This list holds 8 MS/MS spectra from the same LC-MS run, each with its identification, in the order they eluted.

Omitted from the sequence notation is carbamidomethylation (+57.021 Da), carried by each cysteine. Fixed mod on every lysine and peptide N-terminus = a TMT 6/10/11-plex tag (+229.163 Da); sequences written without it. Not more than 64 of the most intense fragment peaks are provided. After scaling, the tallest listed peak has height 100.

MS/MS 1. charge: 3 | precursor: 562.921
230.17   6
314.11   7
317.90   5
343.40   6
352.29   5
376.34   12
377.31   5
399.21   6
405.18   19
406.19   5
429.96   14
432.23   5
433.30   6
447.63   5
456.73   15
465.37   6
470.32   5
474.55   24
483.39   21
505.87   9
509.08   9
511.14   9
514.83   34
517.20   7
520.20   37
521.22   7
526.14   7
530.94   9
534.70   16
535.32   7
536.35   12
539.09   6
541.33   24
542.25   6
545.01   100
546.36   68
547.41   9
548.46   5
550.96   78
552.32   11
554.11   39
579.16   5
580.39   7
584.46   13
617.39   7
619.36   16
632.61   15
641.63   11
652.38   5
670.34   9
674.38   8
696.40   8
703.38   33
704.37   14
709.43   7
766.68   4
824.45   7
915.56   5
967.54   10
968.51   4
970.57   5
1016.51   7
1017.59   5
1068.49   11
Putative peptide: AMNYDDEVDETR (prob. 90%)
Marked peaks:
230.17   6 ?
314.11   7 ?
317.90   5 ?
343.40   6 ?
352.29   5 ?
376.34   12 ?
377.31   5 ?
399.21   6 ?
405.18   19 y3
406.19   5 y3 M+1
429.96   14 ?
432.23   5 ?
433.30   6 ?
447.63   5 ?
456.73   15 ?
465.37   6 ?
470.32   5 b6^2
474.55   24 ?
483.39   21 ?
505.87   9 ?
509.08   9 ?
511.14   9 ?
514.83   34 ?
517.20   7 ?
520.20   37 y4
521.22   7 y4 M+1
526.14   7 ?
530.94   9 ?
534.70   16 b7^2
535.32   7 ?
536.35   12 ?
539.09   6 ?
541.33   24 ?
542.25   6 ?
545.01   100 ?
546.36   68 b3
547.41   9 b3 M+1
548.46   5 ?
550.96   78 ?
552.32   11 ?
554.11   39 ?
579.16   5 ?
580.39   7 ?
584.46   13 b8^2
617.39   7 ?
619.36   16 y5
632.61   15 ?
641.63   11 b9^2
652.38   5 ?
670.34   9 ?
674.38   8 ?
696.40   8 ?
703.38   33 ?
704.37   14 ?
709.43   7 b4
766.68   4 ?
824.45   7 b5
915.56   5 ?
967.54   10 ?
968.51   4 ?
970.57   5 ?
1016.51   7 ?
1017.59   5 ?
1068.49   11 b7

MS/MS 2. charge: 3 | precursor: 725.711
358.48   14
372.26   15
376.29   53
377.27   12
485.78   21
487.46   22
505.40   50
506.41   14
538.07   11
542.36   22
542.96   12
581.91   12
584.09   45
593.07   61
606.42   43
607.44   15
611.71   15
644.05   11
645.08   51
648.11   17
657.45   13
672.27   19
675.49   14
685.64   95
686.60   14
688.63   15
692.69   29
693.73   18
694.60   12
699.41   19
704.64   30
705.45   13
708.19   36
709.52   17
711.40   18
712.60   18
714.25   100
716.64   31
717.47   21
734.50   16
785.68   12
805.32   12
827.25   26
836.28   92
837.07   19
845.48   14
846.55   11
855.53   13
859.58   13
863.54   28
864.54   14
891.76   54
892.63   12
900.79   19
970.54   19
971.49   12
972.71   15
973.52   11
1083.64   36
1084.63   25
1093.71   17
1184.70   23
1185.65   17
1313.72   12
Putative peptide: AAPEEQDLTQEQTEK (prob. 99%)
Marked peaks:
358.48   14 ?
372.26   15 b2
376.29   53 y1
377.27   12 y1 M+1
485.78   21 b7^2
487.46   22 ?
505.40   50 y2
506.41   14 y2 M+1
538.07   11 ?
542.36   22 b8^2
542.96   12 ?
581.91   12 ?
584.09   45 b9-18^2
593.07   61 b9^2
606.42   43 y3
607.44   15 y3 M+1
611.71   15 ?
644.05   11 ?
645.08   51 ?
648.11   17 b10-18^2
657.45   13 ?
672.27   19 ?
675.49   14 ?
685.64   95 ?
686.60   14 ?
688.63   15 ?
692.69   29 ?
693.73   18 ?
694.60   12 ?
699.41   19 a5
704.64   30 ?
705.45   13 ?
708.19   36 ?
709.52   17 b5-18
711.40   18 ?
712.60   18 ?
714.25   100 ?
716.64   31 ?
717.47   21 ?
734.50   16 y4
785.68   12 b12^2
805.32   12 ?
827.25   26 ?
836.28   92 b13^2
837.07   19 ?
845.48   14 ?
846.55   11 ?
855.53   13 b6
859.58   13 ?
863.54   28 y5
864.54   14 y5 M+1
891.76   54 b14-18^2
892.63   12 ?
900.79   19 b14^2
970.54   19 b7
971.49   12 b7 M+1
972.71   15 ?
973.52   11 ?
1083.64   36 b8
1084.63   25 b8 M+1
1093.71   17 ?
1184.70   23 b9
1185.65   17 b9 M+1
1313.72   12 ?

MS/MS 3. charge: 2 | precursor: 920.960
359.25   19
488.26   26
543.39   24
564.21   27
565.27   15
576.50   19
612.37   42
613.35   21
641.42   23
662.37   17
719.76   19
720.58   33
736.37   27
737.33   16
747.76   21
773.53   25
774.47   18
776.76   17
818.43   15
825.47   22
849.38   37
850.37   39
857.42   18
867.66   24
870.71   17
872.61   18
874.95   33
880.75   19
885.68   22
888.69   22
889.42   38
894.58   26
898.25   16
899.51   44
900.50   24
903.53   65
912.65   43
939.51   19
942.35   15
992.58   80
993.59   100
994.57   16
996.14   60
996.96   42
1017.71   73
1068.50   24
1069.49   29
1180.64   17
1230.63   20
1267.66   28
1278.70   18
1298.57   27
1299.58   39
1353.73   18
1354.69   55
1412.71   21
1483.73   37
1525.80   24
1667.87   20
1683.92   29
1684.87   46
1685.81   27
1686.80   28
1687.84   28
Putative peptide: EESSYNETELLAAR (prob. 90%)
Marked peaks:
359.25   19 b1
488.26   26 b2
543.39   24 y5
564.21   27 ?
565.27   15 ?
576.50   19 ?
612.37   42 ?
613.35   21 ?
641.42   23 ?
662.37   17 b4
719.76   19 ?
720.58   33 ?
736.37   27 ?
737.33   16 ?
747.76   21 ?
773.53   25 y7
774.47   18 ?
776.76   17 ?
818.43   15 ?
825.47   22 b5
849.38   37 ?
850.37   39 ?
857.42   18 ?
867.66   24 ?
870.71   17 ?
872.61   18 ?
874.95   33 ?
880.75   19 ?
885.68   22 ?
888.69   22 ?
889.42   38 ?
894.58   26 ?
898.25   16 ?
899.51   44 ?
900.50   24 ?
903.53   65 ?
912.65   43 ?
939.51   19 b6
942.35   15 ?
992.58   80 ?
993.59   100 ?
994.57   16 ?
996.14   60 ?
996.96   42 ?
1017.71   73 ?
1068.50   24 b7
1069.49   29 ?
1180.64   17 ?
1230.63   20 ?
1267.66   28 ?
1278.70   18 ?
1298.57   27 b9
1299.58   39 ?
1353.73   18 y12
1354.69   55 ?
1412.71   21 ?
1483.73   37 ?
1525.80   24 ?
1667.87   20 ?
1683.92   29 ?
1684.87   46 ?
1685.81   27 ?
1686.80   28 ?
1687.84   28 ?

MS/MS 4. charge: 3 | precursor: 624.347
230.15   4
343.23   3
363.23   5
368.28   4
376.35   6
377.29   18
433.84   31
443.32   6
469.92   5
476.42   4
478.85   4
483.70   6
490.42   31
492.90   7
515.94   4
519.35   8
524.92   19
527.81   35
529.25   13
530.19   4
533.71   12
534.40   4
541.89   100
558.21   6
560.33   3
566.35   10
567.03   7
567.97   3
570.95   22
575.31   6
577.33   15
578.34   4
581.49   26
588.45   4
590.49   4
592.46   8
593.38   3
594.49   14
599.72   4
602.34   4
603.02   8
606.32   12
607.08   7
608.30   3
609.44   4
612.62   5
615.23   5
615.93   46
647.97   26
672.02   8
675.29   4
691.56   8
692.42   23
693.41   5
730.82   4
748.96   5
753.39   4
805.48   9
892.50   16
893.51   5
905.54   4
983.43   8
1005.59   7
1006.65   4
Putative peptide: SPDSHLLSLDSNK (prob. 99%)
Marked peaks:
230.15   4 ?
343.23   3 ?
363.23   5 ?
368.28   4 ?
376.35   6 y1
377.29   18 b5^2
433.84   31 b6^2
443.32   6 ?
469.92   5 ?
476.42   4 ?
478.85   4 ?
483.70   6 ?
490.42   31 y2 or b7^2
492.90   7 ?
515.94   4 ?
519.35   8 y12^3
524.92   19 b8-18^2
527.81   35 ?
529.25   13 b3
530.19   4 b3 M+1
533.71   12 b8^2
534.40   4 ?
541.89   100 ?
558.21   6 ?
560.33   3 ?
566.35   10 ?
567.03   7 ?
567.97   3 ?
570.95   22 ?
575.31   6 ?
577.33   15 y3
578.34   4 y3 M+1
581.49   26 b9-18^2
588.45   4 ?
590.49   4 b9^2
592.46   8 ?
593.38   3 ?
594.49   14 ?
599.72   4 ?
602.34   4 ?
603.02   8 ?
606.32   12 ?
607.08   7 ?
608.30   3 ?
609.44   4 ?
612.62   5 ?
615.23   5 ?
615.93   46 ?
647.97   26 b10^2
672.02   8 y10^2
675.29   4 ?
691.56   8 b11^2
692.42   23 y4
693.41   5 y4 M+1
730.82   4 ?
748.96   5 ?
753.39   4 b5
805.48   9 y5
892.50   16 y6
893.51   5 y6 M+1
905.54   4 ?
983.43   8 ?
1005.59   7 y7
1006.65   4 y7 M+1

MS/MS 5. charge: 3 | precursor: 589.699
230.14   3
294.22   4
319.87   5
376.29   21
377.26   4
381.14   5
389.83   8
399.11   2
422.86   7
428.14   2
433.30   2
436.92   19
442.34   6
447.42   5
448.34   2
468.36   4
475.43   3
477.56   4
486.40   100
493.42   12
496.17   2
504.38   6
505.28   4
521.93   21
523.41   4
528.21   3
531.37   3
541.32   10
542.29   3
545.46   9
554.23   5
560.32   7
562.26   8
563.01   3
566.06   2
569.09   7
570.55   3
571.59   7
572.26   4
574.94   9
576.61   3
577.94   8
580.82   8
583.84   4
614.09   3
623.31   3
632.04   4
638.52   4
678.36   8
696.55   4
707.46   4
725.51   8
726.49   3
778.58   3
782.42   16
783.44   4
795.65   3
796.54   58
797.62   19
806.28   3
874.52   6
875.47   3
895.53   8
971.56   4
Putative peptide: VIPVSAPPVSSQK (prob. 99%)
Marked peaks:
230.14   3 ?
294.22   4 ?
319.87   5 ?
376.29   21 y1
377.26   4 y1 M+1
381.14   5 ?
389.83   8 ?
399.11   2 ?
422.86   7 ?
428.14   2 ?
433.30   2 ?
436.92   19 ?
442.34   6 b2
447.42   5 ?
448.34   2 ?
468.36   4 ?
475.43   3 ?
477.56   4 ?
486.40   100 y7^2
493.42   12 ?
496.17   2 ?
504.38   6 y2
505.28   4 ?
521.93   21 y8^2
523.41   4 ?
528.21   3 ?
531.37   3 ?
541.32   10 ?
542.29   3 ?
545.46   9 b9^2
554.23   5 ?
560.32   7 ?
562.26   8 ?
563.01   3 ?
566.06   2 ?
569.09   7 ?
570.55   3 ?
571.59   7 ?
572.26   4 ?
574.94   9 ?
576.61   3 ?
577.94   8 ?
580.82   8 ?
583.84   4 ?
614.09   3 ?
623.31   3 ?
632.04   4 ?
638.52   4 b4
678.36   8 y4
696.55   4 ?
707.46   4 b5-18
725.51   8 b5
726.49   3 b5 M+1
778.58   3 ?
782.42   16 ?
783.44   4 ?
795.65   3 ?
796.54   58 b6
797.62   19 b6 M+1
806.28   3 ?
874.52   6 y6
875.47   3 y6 M+1
895.53   8 ?
971.56   4 y7

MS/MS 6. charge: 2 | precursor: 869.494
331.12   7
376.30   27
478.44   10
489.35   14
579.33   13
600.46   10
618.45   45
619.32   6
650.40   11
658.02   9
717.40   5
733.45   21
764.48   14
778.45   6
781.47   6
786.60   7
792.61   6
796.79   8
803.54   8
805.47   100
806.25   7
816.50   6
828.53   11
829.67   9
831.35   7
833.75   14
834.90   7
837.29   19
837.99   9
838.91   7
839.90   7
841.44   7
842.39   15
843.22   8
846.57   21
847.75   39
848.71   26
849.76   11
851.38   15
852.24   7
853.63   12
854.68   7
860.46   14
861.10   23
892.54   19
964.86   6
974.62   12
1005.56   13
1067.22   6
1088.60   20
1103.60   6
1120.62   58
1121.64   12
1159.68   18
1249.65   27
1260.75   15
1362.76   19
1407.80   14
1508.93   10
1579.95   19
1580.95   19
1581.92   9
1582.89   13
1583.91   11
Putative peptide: TFTANQIDEIK (prob. 99%)
Marked peaks:
331.12   7 b1
376.30   27 y1
478.44   10 b2
489.35   14 y2
579.33   13 b3
600.46   10 y3-18
618.45   45 y3
619.32   6 y3 M+1
650.40   11 b4
658.02   9 ?
717.40   5 ?
733.45   21 y4
764.48   14 b5
778.45   6 ?
781.47   6 ?
786.60   7 ?
792.61   6 ?
796.79   8 ?
803.54   8 ?
805.47   100 ?
806.25   7 ?
816.50   6 ?
828.53   11 y5-18
829.67   9 ?
831.35   7 ?
833.75   14 ?
834.90   7 ?
837.29   19 ?
837.99   9 ?
838.91   7 ?
839.90   7 ?
841.44   7 ?
842.39   15 ?
843.22   8 ?
846.57   21 y5
847.75   39 ?
848.71   26 ?
849.76   11 ?
851.38   15 ?
852.24   7 ?
853.63   12 ?
854.68   7 ?
860.46   14 precursor-18^2
861.10   23 ?
892.54   19 b6
964.86   6 ?
974.62   12 y6
1005.56   13 b7
1067.22   6 ?
1088.60   20 y7
1103.60   6 b8-17
1120.62   58 b8
1121.64   12 b8 M+1
1159.68   18 y8
1249.65   27 b9
1260.75   15 y9
1362.76   19 b10
1407.80   14 y10
1508.93   10 ?
1579.95   19 ?
1580.95   19 ?
1581.92   9 ?
1582.89   13 ?
1583.91   11 ?

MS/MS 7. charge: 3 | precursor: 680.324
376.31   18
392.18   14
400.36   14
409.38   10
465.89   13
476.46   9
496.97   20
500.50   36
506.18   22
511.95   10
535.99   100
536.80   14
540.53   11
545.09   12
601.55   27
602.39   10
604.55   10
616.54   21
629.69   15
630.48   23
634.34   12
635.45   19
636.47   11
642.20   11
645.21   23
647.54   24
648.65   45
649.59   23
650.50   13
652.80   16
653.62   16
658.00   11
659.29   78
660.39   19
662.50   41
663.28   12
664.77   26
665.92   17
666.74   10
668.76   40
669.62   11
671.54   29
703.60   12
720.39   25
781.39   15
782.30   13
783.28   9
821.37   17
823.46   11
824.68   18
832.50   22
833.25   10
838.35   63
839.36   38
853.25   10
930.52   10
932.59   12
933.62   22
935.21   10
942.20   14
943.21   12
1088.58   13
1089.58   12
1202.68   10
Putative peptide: EMETPLSALGM[+15.9949]QNGCR (prob. 99%)
Marked peaks:
376.31   18 ?
392.18   14 y3
400.36   14 ?
409.38   10 ?
465.89   13 ?
476.46   9 y8^2
496.97   20 ?
500.50   36 ?
506.18   22 y4
511.95   10 y9^2
535.99   100 b8-18^2
536.80   14 ?
540.53   11 ?
545.09   12 b8^2
601.55   27 b9^2
602.39   10 ?
604.55   10 ?
616.54   21 ?
629.69   15 ?
630.48   23 ?
634.34   12 y5
635.45   19 ?
636.47   11 ?
642.20   11 ?
645.21   23 ?
647.54   24 ?
648.65   45 ?
649.59   23 ?
650.50   13 ?
652.80   16 ?
653.62   16 ?
658.00   11 ?
659.29   78 ?
660.39   19 ?
662.50   41 ?
663.28   12 ?
664.77   26 ?
665.92   17 ?
666.74   10 ?
668.76   40 ?
669.62   11 ?
671.54   29 ?
703.60   12 b11^2
720.39   25 b4
781.39   15 y6
782.30   13 ?
783.28   9 ?
821.37   17 y7-17
823.46   11 ?
824.68   18 b13^2
832.50   22 ?
833.25   10 ?
838.35   63 y7
839.36   38 y7 M+1
853.25   10 b14^2
930.52   10 b6
932.59   12 ?
933.62   22 ?
935.21   10 ?
942.20   14 ?
943.21   12 ?
1088.58   13 b8
1089.58   12 ?
1202.68   10 ?

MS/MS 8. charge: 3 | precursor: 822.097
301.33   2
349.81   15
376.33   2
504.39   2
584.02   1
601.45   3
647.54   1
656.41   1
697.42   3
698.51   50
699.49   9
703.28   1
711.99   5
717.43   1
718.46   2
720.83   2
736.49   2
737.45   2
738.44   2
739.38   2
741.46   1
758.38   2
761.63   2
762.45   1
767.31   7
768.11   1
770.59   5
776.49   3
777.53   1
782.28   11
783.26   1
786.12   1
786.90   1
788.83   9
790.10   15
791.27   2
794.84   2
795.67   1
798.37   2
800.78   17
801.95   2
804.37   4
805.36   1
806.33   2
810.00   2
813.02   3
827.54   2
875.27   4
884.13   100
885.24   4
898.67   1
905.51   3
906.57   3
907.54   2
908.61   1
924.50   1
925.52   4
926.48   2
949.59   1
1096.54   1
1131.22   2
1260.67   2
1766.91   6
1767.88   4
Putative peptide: TLDM[+15.9949]ENFNTEVNIPPGAK (prob. 90%)
Marked peaks:
301.33   2 ?
349.81   15 y5^2
376.33   2 ?
504.39   2 ?
584.02   1 ?
601.45   3 y4
647.54   1 ?
656.41   1 ?
697.42   3 ?
698.51   50 y5
699.49   9 y5 M+1
703.28   1 ?
711.99   5 b10-18^2
717.43   1 ?
718.46   2 ?
720.83   2 b10^2
736.49   2 ?
737.45   2 ?
738.44   2 ?
739.38   2 ?
741.46   1 ?
758.38   2 ?
761.63   2 b11-18^2
762.45   1 ?
767.31   7 ?
768.11   1 ?
770.59   5 b11^2
776.49   3 ?
777.53   1 ?
782.28   11 ?
783.26   1 ?
786.12   1 ?
786.90   1 ?
788.83   9 ?
790.10   15 ?
791.27   2 ?
794.84   2 ?
795.67   1 ?
798.37   2 ?
800.78   17 ?
801.95   2 ?
804.37   4 ?
805.36   1 ?
806.33   2 ?
810.00   2 ?
813.02   3 ?
827.54   2 ?
875.27   4 ?
884.13   100 b13^2
885.24   4 ?
898.67   1 ?
905.51   3 ?
906.57   3 ?
907.54   2 ?
908.61   1 ?
924.50   1 ?
925.52   4 y7
926.48   2 y7 M+1
949.59   1 ?
1096.54   1 ?
1131.22   2 ?
1260.67   2 ?
1766.91   6 b13
1767.88   4 b13 M+1

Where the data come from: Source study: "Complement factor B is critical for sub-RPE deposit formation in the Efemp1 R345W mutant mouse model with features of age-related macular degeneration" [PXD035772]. Biological source: Mus musculus. The study tests whether alternative complement pathway factor B (Cfb) is needed for sub-RPE deposit formation in Efemp1 R345W knock-in mice, a model with features of age-related macular degeneration. Eye proteomes from aged mice of different genotypes were compared by TMT11 multiplexed quantitative proteomics. All runs are fractions of one pooled labelled sample. The digest was prepared with trypsin. How were the spectra acquired? On Orbitrap Fusion Lumos, using CID. The fragment scans are low resolution (about ±0.5 m/z).